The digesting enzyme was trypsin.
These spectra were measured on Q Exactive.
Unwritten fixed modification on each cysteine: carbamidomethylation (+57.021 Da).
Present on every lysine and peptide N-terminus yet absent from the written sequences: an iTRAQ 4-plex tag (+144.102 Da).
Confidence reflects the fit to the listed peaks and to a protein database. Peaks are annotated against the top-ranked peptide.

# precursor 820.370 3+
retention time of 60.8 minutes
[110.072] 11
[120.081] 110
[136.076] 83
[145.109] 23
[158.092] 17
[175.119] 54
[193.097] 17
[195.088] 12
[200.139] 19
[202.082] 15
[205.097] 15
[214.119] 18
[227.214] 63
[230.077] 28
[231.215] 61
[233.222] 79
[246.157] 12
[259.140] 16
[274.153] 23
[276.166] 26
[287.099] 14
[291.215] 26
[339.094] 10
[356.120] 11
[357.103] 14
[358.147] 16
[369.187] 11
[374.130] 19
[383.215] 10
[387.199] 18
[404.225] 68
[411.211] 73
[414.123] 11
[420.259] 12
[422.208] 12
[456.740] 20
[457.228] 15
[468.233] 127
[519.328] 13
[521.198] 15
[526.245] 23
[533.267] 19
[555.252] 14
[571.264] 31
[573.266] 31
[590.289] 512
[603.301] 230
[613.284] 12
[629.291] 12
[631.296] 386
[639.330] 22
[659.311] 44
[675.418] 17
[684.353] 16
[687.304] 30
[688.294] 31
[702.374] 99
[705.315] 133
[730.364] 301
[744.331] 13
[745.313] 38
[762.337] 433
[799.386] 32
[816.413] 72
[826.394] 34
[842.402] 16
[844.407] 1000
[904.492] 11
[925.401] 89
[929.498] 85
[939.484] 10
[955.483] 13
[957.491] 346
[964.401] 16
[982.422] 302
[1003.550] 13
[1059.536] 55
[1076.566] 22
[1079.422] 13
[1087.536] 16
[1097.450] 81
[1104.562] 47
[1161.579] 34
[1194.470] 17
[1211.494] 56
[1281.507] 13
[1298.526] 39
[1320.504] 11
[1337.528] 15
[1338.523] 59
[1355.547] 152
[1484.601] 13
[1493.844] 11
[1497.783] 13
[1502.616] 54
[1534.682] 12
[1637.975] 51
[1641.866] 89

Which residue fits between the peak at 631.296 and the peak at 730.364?
Difference 99.068, in line with valine (V) (residue mass 99.068).

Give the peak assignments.
175.119: y(1)+; 276.166: y(2)+; 404.225: y(3)+; 533.267: y(4)+; 590.289: y(5)+; 705.315: y(6)+; 762.337: y(7)+; 925.401: y(8)+; 982.422: y(9)+; 1097.450: y(10)+; 1211.494: y(11)+; 1298.526: y(12)+; 1355.547: y(13)+; 1502.616: y(14)+; 274.153: b(1)+; 411.211: b(2)+; 468.233: b(3)+; 631.296: b(4)+; 730.364: b(5)+; 844.407: b(6)+; 957.491: b(7)+; 1104.562: b(8)+; 1161.579: b(9)+; 158.092: y(1)-NH3+; 259.140: y(2)-NH3+; 387.199: y(3)-NH3+; 573.266: y(5)-NH3+; 687.304: y(6)-H2O+; 688.294: y(6)-NH3+; 744.331: y(7)-H2O+; 745.313: y(7)-NH3+; 1194.470: y(11)-NH3+; 1281.507: y(12)-NH3+; 1337.528: y(13)-H2O+; 1338.523: y(13)-NH3+; 1484.601: y(14)-H2O+; 613.284: b(4)-H2O+; 826.394: b(6)-H2O+; 939.484: b(7)-H2O+; 1087.536: b(8)-NH3+; 246.157: a(1)+; 383.215: a(2)+; 603.301: a(4)+; 702.374: a(5)+; 816.413: a(6)+; 929.498: a(7)+; 1076.566: a(8)+; 195.088: int(HG); 202.082: int(SN); 205.097: int(FG); 214.119: int(VN); 230.077: int(ND); 287.099: int(NDG); 374.130: int(GSND); 110.072: Imm-H; 120.081: Imm-F; 136.076: Imm-Y; 145.109: whole tag

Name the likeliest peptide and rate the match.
{"EHGYVNLFGSNDGYGN[Deamidated]GEQTR": "99%"}

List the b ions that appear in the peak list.
b1, b2, b3, b4, b5, b6, b7, b8 and b9.

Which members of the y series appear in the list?
y1, y2, y3, y4, y5, y6, y7, y8, y9, y10, y11, y12, y13 and y14.

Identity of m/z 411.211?
Peak m/z 411.211 -> b(2)+: the first 2 residues (EH), charge 1+.

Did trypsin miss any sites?
None.